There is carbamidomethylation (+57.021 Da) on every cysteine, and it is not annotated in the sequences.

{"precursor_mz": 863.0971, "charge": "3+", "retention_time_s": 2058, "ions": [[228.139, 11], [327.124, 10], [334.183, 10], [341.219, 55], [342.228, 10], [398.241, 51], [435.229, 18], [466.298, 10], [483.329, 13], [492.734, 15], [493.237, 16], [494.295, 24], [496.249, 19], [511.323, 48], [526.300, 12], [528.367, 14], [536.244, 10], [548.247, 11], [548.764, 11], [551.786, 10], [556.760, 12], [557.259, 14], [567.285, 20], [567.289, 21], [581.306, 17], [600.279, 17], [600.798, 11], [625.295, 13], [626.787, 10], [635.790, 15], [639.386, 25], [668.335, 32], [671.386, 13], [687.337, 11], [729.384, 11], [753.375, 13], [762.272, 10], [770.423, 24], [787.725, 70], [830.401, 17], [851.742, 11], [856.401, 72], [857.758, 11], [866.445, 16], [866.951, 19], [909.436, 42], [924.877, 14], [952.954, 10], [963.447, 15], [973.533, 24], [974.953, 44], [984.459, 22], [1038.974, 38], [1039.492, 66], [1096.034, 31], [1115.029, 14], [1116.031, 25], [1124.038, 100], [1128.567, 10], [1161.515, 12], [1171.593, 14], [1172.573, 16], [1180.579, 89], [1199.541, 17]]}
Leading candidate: NIIGLQMGTNKFASQQGMTAYGTR
Posterior probability: 99%
Chemical formula: C110H179N33O35S2
Share of listed intensity explained: 63%
Cleavages seen: 15 of 23
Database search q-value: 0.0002
Observed mass: 2586.269 Da
Order not fixed by the main ion series: N1-I2, G8-T9, N10-F12, G17-M18, Y21-R24
Fragment annotation: [(1124.038, "y21(2+)"), (1180.579, "y22(2+)"), (856.401, "y8"), (341.219, "b3"), (398.241, "b4"), (511.323, "b5"), (974.953, "y18(2+)"), (909.436, "y17(2+)"), (1038.974, "y19(2+)"), (668.335, "y6"), (639.386, "b6"), (770.423, "b7"), (494.295, "b5-NH3"), (984.459, "y9"), (567.289, "y5"), (866.951, "b16(2+)+i"), (496.249, "y4"), (830.401, "y15(2+)"), (600.279, "y11(2+)"), (1199.541, "y11"), (866.445, "b16(2+)"), (493.237, "y9(2+)+i"), (635.790, "y12(2+)"), (492.734, "y9(2+)"), (1115.029, "y21-H2O(2+)"), (557.259, "y10(2+)+i"), (483.329, "a5"), (556.760, "y10(2+)"), (729.384, "b14-H2O(2+)"), (228.139, "b2"), (548.247, "y10-NH3(2+)"), (626.787, "y12-H2O(2+)")]

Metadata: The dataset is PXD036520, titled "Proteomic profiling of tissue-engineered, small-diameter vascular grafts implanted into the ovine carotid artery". The sample was sourced from Ovis aries. Digestion enzyme: trypsin. Instrument | timsTOF Pro.